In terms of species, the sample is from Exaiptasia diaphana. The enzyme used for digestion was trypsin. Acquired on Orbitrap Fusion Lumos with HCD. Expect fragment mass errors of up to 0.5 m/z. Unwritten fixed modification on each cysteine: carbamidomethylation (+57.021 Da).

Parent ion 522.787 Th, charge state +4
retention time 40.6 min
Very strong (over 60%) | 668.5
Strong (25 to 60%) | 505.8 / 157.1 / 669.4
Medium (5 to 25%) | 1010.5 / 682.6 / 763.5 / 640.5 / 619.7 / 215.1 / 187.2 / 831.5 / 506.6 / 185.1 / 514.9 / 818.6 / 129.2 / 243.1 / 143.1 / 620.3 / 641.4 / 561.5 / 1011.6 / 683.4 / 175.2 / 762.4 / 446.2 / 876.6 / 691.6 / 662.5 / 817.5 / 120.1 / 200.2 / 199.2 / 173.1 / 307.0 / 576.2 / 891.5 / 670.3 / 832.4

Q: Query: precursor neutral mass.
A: Neutral mass = 4 × (m/z − 1.00728) = 2087.119 Da.

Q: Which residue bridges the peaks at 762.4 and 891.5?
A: The observed gap, 129.1, agrees with the residue mass of glutamate (E), 129.0.

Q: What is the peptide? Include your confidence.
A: LSKPTLLPPIHEGEGLACR (high, 99%)

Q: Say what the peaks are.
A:
y12(2+): 668.5
y9-H2O(2+): 505.8
y1-H2O: 157.1
b6: 640.5
y11(2+): 619.7
y9(2+): 514.9
y1: 175.2
y7: 762.4
y12(3+) or y8(2+): 446.2
a2: 173.1
y5: 576.2
y8: 891.5

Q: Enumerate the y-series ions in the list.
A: y1, y5, y7, y8, y9, y11 and y12.

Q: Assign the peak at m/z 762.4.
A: The ion at m/z 762.4 is y7, corresponding to the last 7 residues (GEGLACR), charge 1+.